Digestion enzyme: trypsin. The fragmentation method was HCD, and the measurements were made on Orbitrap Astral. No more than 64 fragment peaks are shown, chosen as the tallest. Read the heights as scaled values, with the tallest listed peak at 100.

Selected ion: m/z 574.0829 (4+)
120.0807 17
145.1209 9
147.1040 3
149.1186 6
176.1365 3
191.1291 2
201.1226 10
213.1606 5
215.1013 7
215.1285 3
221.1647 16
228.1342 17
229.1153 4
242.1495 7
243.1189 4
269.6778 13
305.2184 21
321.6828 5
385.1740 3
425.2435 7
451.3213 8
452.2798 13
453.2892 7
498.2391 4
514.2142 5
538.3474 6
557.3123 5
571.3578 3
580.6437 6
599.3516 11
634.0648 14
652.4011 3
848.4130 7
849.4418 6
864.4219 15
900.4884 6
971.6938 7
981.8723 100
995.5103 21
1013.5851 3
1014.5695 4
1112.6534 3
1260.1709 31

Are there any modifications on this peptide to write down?
Yes, namely a TMTpro tag on the N-terminus and a TMTpro tag on K15.

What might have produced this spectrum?
* [TMTpro]-FFPFGLVQLSSDLSK[TMTpro] (prob. 99%)

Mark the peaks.
immonium F (120.0807), y2 2+ (269.6778), b1 (452.2798), b2 (599.3516), y1 (451.3213), b5 (900.4884), y2 (538.3474), b6 (1013.5851), a2 (571.3578), b7 (1112.6534)

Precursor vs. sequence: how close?
Theoretical m/z = 574.0827, thus error = +0.4 ppm.